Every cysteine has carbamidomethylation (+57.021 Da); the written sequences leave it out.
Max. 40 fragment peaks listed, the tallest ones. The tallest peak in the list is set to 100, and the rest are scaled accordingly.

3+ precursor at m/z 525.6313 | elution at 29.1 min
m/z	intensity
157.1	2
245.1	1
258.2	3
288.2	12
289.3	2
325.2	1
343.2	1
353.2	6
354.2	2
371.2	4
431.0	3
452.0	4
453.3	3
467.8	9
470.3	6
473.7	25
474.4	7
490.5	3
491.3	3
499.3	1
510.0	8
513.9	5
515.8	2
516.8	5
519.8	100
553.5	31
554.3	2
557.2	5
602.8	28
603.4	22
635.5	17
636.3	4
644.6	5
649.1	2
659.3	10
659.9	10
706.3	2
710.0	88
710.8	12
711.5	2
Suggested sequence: GVTLVSASTLDKDLR
Confidence: 99%
Modified residues: none | Molecular formula: C67H119N19O24 | Monoisotopic mass: 1573.8675 Da | Share of listed intensity explained: 78% | Cleavages seen: 7 of 14 | Protein's organism: Eubacterium limosum
Fragment annotation: 288.2 = y2 | 474.4 = y8²⁺ | 510.0 = y9²⁺ | 553.5 = y10²⁺ | 602.8 = y11²⁺ | 659.3 = y12²⁺ | 710.0 = y13²⁺ | 473.7 = y13³⁺ | 258.2 = b3 | 371.2 = b4 | 470.3 = b5 | 557.2 = b6 | 353.2 = b4-H2O | 513.9 = b11-H2O²⁺ | 635.5 = b13-H2O²⁺ | 519.8 = prec-H2O³⁺ | 354.2 = b4-H2O isotope

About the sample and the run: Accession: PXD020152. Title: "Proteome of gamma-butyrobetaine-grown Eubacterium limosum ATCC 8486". The sample was sourced from Eubacterium limosum. Recorded for this sample: strain: ATCC 8486; genome: CP019962.1; material: cells; treatment: gamma-butyrobetaine as growth substrate; dose: 50 mM; medium: defined anaerobic low salt medium. The digestion used trypsin. The measurements were made on Orbitrap Fusion. Expect fragment mass errors of up to 0.5 m/z.